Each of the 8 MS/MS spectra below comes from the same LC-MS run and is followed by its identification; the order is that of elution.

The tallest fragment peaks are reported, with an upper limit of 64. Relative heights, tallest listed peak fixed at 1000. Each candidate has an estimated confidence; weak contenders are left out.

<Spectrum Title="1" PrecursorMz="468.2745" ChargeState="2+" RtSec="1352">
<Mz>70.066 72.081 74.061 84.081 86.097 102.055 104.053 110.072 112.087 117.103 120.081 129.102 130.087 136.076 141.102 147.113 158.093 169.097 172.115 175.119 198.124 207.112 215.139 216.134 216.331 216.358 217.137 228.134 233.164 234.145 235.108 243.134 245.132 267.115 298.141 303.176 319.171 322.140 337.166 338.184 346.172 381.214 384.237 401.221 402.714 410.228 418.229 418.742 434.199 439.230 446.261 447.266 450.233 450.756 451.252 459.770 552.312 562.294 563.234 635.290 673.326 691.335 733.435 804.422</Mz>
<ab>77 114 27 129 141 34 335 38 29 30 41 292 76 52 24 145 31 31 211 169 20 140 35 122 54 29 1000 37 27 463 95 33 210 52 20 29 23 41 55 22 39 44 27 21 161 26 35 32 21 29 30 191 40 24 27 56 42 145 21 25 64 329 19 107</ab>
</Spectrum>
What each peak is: [(175.12, "y1 +R"), (338.18, "y2 +Y"), (439.23, "y3 +T"), (552.31, "y4 +L"), (418.74, "y6++ +QR"), (228.13, "b2 +VQ"), (384.24, "b3 +R"), (381.21, "b6++ +LTY"), (158.09, "y1-NH3"), (410.23, "y6-NH3++"), (459.77, "precursor-NH3++"), (72.08, "immonium V"), (74.06, "immonium T"), (86.10, "immonium L/I"), (112.09, "immonium R-NH3"), (136.08, "immonium Y")]
Interpretation: VQRLTYR (good, 90%)
Modified residues: none
Precursor mass error: -0.4 ppm
Protein match: Large ribosomal subunit protein eL34 (Rpl34, Q9D1R9)
Protein's organism: Mus musculus

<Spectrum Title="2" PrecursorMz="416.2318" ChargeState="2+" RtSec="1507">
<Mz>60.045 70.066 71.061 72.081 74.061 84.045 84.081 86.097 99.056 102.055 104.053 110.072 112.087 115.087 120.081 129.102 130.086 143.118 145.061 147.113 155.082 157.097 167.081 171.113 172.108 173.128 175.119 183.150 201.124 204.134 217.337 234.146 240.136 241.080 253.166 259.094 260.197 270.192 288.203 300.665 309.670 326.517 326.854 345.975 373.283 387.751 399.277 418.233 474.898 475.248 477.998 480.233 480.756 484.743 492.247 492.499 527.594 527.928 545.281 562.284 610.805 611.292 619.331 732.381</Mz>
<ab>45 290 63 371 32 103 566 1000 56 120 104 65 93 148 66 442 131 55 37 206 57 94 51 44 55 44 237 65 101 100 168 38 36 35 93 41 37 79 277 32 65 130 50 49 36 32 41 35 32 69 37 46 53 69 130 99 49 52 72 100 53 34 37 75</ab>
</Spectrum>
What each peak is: [(147.11, "y1 +K"), (234.15, "y2 +S"), (418.23, "y4 +PS"), (475.25, "y5 +G"), (562.28, "y6 +S"), (732.38, "y8 +GL"), (157.10, "b2 +VG"), (130.09, "y1-NH3"), (129.10, "a2"), (143.12, "internal GL-CO"), (145.06, "internal SG"), (155.08, "internal GP"), (171.11, "internal GL"), (173.13, "internal LS-CO"), (201.12, "internal LS"), (60.05, "immonium S"), (70.07, "immonium P"), (72.08, "immonium V"), (84.08, "immonium K-NH3"), (86.10, "immonium L/I")]
Interpretation: VGLSGPSSK (firm, 99%)
Modified residues: none
Precursor mass error: -0.9 ppm
Protein match: Host cell factor 1 (Hcfc1, Q61191)
Protein's organism: Mus musculus

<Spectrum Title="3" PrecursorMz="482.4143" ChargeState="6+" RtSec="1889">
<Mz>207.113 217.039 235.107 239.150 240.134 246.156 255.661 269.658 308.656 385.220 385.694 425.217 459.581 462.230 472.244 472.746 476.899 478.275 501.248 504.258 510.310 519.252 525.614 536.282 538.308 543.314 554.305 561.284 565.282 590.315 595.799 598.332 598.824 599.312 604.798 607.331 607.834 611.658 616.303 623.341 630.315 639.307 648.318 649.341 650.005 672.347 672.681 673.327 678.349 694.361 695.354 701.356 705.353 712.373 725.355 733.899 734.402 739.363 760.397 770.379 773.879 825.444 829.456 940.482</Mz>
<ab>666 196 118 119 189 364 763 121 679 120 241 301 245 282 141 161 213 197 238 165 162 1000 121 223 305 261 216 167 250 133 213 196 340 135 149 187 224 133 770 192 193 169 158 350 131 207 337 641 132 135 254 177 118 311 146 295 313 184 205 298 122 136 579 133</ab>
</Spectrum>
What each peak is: [(246.16, "y2 +AR"), (462.23, "y4 +SE"), (519.25, "y5 +G"), (616.30, "y6 +P"), (308.66, "y6++"), (673.33, "y7 +G"), (770.38, "y8 +P"), (385.69, "y8++"), (538.31, "b6"), (269.66, "b6++"), (712.37, "b8 +SS"), (733.90, "b15++"), (649.34, "b19+++"), (678.35, "b20+++ +S"), (607.33, "b7-H2O"), (694.36, "b8-H2O"), (510.31, "a6"), (734.40, "b15++ M+1")]
Interpretation: GGRPGLSSLPPRGPHHLDNSSPGPGSEAR (good, 90%)
Modified residues: none
Precursor mass error: +1.1 ppm
Protein match: Ataxin-2-like protein (Atxn2l, Q7TQH0)
Protein's organism: Mus musculus

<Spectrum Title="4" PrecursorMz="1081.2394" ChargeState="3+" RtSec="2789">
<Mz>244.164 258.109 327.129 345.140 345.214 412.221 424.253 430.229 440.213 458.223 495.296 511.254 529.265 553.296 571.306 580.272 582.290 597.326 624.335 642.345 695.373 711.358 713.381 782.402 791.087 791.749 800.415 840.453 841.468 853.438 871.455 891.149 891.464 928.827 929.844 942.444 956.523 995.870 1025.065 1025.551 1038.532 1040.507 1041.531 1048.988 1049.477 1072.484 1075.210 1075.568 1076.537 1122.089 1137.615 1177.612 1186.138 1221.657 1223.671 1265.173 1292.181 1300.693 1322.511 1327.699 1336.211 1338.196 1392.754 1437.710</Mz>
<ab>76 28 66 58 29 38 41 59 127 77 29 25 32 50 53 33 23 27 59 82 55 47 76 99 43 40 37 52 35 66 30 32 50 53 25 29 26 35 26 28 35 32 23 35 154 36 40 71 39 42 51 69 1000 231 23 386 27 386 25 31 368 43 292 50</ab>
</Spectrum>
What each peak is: [(956.52, "y19++"), (1025.07, "y20++ +H"), (1137.62, "y22++ +PQ"), (1186.14, "y23++ +P"), (1221.66, "y24++ +A"), (1265.17, "y25++ +S"), (1300.69, "y26++ +A"), (1336.21, "y27++ +A"), (1392.75, "y28++ +L"), (258.11, "b3 +GAE"), (345.14, "b4 +S"), (458.22, "b5 +I"), (571.31, "b6 +L"), (642.35, "b7 +A"), (713.38, "b8 +A"), (800.42, "b9 +S"), (871.46, "b10 +A"), (1177.61, "y23-NH3++"), (1292.18, "y26-NH3++"), (1327.70, "y27-NH3++"), (327.13, "b4-H2O"), (440.21, "b5-H2O"), (553.30, "b6-H2O"), (624.34, "b7-H2O"), (695.37, "b8-H2O"), (782.40, "b9-H2O"), (853.44, "b10-H2O"), (430.23, "a5"), (1075.57, "precursor-NH3+++")]
Interpretation: GAESILAASAPPQHQERPGAVAIGSVRGQTTGK (good, 90%)
Modified residues: none
Precursor mass error: +0.0 ppm
Protein match: Ataxin-2-like protein (Atxn2l, Q7TQH0)
Protein's organism: Mus musculus

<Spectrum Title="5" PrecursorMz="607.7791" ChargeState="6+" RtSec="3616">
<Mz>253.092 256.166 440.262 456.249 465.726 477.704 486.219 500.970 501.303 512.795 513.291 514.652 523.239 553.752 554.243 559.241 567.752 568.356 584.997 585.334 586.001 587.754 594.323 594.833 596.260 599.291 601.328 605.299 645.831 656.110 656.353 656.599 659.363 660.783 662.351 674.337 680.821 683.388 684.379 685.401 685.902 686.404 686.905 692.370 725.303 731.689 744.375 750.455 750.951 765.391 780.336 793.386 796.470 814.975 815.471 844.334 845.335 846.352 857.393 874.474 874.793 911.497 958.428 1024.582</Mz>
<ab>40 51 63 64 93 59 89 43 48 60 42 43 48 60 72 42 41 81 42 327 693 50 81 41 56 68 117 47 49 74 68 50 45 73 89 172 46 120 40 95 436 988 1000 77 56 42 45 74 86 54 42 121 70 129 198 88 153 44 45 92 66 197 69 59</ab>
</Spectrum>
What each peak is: [(440.26, "y4"), (568.36, "y5 +K"), (683.39, "y6 +D"), (796.47, "y7 +I"), (911.50, "y8 +D"), (456.25, "y8++"), (1024.58, "y9 +L"), (512.80, "y9++"), (594.32, "y10++ +Y"), (645.83, "y11++ +C"), (674.34, "y12++ +G"), (605.30, "y16+++"), (731.69, "y19+++ +FTM"), (857.39, "b7"), (486.22, "b8++ +N"), (567.75, "b9++ +Y"), (596.26, "b10++ +G"), (660.78, "b11++ +E"), (725.30, "b12++ +E"), (477.70, "b8-NH3++"), (559.24, "b9-NH3++"), (587.75, "b10-NH3++")]
Interpretation: SHNKQFDNYGEEFTMHDTIGCYLDIDKGHVK (firm, 99%)
Modified residues: none
Precursor mass error: -1.1 ppm
Protein match: ATP-dependent RNA helicase DDX1 (Ddx1, Q91VR5)
Protein's organism: Mus musculus

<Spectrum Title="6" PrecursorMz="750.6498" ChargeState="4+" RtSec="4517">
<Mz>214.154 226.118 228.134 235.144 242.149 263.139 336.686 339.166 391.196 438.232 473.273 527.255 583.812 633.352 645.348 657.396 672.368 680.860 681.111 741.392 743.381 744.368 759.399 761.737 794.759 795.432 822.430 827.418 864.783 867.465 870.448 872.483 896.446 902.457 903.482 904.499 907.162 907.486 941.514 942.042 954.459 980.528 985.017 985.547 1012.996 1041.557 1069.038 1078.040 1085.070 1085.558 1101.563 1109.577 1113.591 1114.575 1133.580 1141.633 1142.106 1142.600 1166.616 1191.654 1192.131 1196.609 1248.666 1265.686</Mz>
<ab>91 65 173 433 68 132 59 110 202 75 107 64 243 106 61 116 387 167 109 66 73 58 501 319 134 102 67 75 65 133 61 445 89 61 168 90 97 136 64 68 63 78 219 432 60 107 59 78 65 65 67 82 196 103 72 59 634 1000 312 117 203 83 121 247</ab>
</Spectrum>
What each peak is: [(744.37, "y6"), (903.48, "y15++"), (985.02, "y16++ +Y"), (1041.56, "y17++ +L"), (1085.07, "y18++ +S"), (1113.59, "y19++ +G"), (1142.11, "y20++ +G"), (761.74, "y20+++"), (1191.65, "y21++ +V"), (794.76, "y21+++"), (1248.67, "y22++ +N"), (263.14, "b2 +YV"), (391.20, "b3 +Q"), (870.45, "b23+++"), (1133.58, "y20-NH3++"), (235.14, "a2"), (1142.60, "y20++ M+1")]
Interpretation: YVQLNVGGSLYYTTVRALTRHDTMLK (good, 90%)
Modified residues: none
Precursor mass error: +0.1 ppm
Protein match: BTB/POZ domain-containing adapter for CUL3-mediated RhoA degradation protein 2 (Tnfaip1, O70479)
Protein's organism: Mus musculus

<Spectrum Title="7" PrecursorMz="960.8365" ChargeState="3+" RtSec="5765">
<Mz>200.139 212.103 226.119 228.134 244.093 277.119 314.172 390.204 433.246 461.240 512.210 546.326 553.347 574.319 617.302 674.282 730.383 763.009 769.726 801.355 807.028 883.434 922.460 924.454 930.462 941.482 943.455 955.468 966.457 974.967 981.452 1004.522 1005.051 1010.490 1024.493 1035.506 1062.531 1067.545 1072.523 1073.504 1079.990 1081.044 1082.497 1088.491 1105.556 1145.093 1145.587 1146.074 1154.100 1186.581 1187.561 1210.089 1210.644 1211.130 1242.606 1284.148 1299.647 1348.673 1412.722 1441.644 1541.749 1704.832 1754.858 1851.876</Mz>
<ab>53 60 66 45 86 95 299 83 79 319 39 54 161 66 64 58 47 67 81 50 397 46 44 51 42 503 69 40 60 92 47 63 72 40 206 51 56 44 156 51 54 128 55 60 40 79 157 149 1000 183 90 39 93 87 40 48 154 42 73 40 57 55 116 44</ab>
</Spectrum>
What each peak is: [(553.35, "y5"), (1004.52, "y17++"), (1105.56, "y19++ +SD"), (1154.10, "y20++ +P"), (1210.64, "y21++ +I"), (1284.15, "y22++ +F"), (1348.67, "y23++ +E"), (314.17, "b3 +ALE"), (461.24, "b4 +F"), (574.32, "b5 +I"), (1145.09, "y20-H2O++"), (1145.59, "y20-NH3++"), (433.25, "a4"), (546.33, "a5"), (390.20, "internal LEF")]
Interpretation: ALEFIPSDQQVINEMVRELDGHVLK (good, 90%)
Modified residues: none
Precursor mass error: +0.9 ppm
Protein match: Pumilio homolog 1 (Pum1, Q80U78)
Protein's organism: Mus musculus

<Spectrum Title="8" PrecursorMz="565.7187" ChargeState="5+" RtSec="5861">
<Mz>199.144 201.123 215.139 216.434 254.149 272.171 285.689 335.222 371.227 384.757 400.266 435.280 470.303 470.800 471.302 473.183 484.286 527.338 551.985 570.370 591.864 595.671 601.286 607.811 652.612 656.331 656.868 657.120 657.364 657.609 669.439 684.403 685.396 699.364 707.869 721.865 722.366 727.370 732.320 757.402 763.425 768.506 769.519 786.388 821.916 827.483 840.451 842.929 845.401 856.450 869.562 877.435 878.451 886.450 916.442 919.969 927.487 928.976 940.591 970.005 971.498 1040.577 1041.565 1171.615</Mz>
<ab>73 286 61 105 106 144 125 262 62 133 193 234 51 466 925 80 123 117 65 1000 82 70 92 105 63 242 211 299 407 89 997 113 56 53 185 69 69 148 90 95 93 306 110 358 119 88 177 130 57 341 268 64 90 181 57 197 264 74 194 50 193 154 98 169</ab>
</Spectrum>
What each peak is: [(272.17, "y2 +PR"), (400.27, "y3 +K"), (471.30, "y4 +A"), (570.37, "y5 +V"), (285.69, "y5++"), (669.44, "y6 +V"), (335.22, "y6++"), (768.51, "y7 +V"), (384.76, "y7++"), (869.56, "y8 +T"), (435.28, "y8++"), (940.59, "y9 +A"), (470.80, "y9++"), (527.34, "y10++ +I"), (591.86, "y11++ +E"), (763.43, "y14++ +DVE"), (827.48, "y15++ +K"), (551.99, "y15+++"), (595.67, "y16+++ +M"), (201.12, "b2 +SI"), (470.30, "b4 +LR"), (684.40, "b6 +VD"), (856.45, "b8 +GD"), (927.49, "b9 +A"), (1040.58, "b10 +L"), (1171.62, "b11 +M"), (707.87, "b13++ +KD"), (757.40, "b14++ +V"), (821.92, "b15++ +E"), (886.45, "b16++ +E"), (699.36, "b13-NH3++"), (877.44, "b16-H2O++"), (199.14, "internal VV"), (371.23, "internal ATVV"), (484.29, "internal LRVD")]
Interpretation: SILRVDGDALMKDVEEIATVVVAKPR (firm, 99%)
Modified residues: none
Precursor mass error: +1.5 ppm
Protein match: Protein LLP homolog (Llph, Q9D945)
Protein's organism: Mus musculus

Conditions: Taxon: Mus musculus. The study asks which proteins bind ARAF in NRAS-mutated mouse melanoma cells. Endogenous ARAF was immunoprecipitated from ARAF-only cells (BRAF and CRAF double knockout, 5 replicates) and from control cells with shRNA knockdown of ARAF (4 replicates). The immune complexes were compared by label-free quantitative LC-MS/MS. Recorded for this sample: strain: NRAS-mutated mouse melanoma cells; material: cultured melanoma cells; medium: HAM F-12 with 10% fetal bovine serum; extract: anti-ARAF immunoprecipitation, on-bead tryptic digest. Digestion enzyme: trypsin. Instrument = Q Exactive HF-X; fragmentation = HCD.